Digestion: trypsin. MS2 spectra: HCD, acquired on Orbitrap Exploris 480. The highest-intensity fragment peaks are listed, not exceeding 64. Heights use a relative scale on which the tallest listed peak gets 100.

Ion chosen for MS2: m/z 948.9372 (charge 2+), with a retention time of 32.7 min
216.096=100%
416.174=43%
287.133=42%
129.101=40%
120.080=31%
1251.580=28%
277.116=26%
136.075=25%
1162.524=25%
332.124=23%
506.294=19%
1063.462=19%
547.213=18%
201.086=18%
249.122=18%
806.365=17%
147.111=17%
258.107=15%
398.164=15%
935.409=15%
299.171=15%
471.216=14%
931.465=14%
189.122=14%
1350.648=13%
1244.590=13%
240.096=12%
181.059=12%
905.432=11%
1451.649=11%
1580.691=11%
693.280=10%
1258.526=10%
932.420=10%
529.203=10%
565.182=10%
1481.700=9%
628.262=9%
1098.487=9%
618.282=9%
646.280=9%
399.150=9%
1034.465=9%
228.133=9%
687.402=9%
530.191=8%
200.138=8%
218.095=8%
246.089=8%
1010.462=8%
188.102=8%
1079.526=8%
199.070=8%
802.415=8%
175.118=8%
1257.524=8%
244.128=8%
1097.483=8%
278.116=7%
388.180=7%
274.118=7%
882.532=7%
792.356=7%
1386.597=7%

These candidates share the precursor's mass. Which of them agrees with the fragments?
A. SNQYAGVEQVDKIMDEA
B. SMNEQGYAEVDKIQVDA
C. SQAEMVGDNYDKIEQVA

C fits best. Matches (b and y ions) = 1 for A, 1 for B and 15 for C.

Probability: 99%
Peak annotations: Imm-Y at 136.075, a2+ at 188.102, y2+ at 189.122, b2-NH3+ at 199.070, internal QV-CO at 200.138, internal AE at 201.086, b2+ at 216.096, internal QV at 228.133, internal EQ-H2O at 240.096, internal DK at 244.128, internal EQ at 258.107, b3+ at 287.133, y3-H2O+ at 299.171, internal AEM at 332.124, a4+ at 388.180, b4-H2O+ at 398.164, b4-NH3+ at 399.150, b4+ at 416.174, b5-H2O+ at 529.203, b5-NH3+ at 530.191, b5+ at 547.213, b6-H2O+ at 628.262, b6+ at 646.280, y6+ at 687.402, y7+ at 802.415, y16++ at 905.432, y9+ at 1079.526, y11+ at 1251.580, y12+ at 1350.648, b13+ at 1451.649, y13+ at 1481.700, b14+ at 1580.691